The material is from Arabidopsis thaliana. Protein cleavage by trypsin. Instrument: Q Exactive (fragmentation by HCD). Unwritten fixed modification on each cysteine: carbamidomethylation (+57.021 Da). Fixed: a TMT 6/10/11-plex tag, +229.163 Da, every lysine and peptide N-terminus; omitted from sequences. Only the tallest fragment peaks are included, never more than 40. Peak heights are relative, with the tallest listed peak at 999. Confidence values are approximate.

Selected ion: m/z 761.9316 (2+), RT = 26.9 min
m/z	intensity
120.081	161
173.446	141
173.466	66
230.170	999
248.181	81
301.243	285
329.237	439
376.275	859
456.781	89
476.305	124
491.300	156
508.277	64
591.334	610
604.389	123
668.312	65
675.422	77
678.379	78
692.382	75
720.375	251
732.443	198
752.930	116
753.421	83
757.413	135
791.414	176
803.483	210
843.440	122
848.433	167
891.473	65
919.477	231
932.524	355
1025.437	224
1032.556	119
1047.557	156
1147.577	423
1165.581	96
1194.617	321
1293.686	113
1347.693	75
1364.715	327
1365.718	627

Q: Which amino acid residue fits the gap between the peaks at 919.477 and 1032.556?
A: The observed gap, 113.079, agrees with the residue mass of leucine or isoleucine (L/I), 113.084.

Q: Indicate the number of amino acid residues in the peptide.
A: 10 residues long.

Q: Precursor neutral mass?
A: Evaluating 2 × (m/z − 1.00728) gives 1521.849 Da.

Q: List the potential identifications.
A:
#1 VFDEAGALDK, 99%

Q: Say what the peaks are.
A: y1 at 376.275; y2 at 491.300; y3 at 604.389; y4 at 675.422; y5 at 732.443; y6 at 803.483; y7 at 932.524; y8 at 1047.557; y9 at 1194.617; b1 at 329.237; b2 at 476.305; b3 at 591.334; b4 at 720.375; b5 at 791.414; b6 at 848.433; b7 at 919.477; b8 at 1032.556; b9 at 1147.577; a1 at 301.243; a4 at 692.382; a7 at 891.473; precursor-H2O^2 at 752.930; precursor-NH3^2 at 753.421; immonium F at 120.081; tag ion at 230.170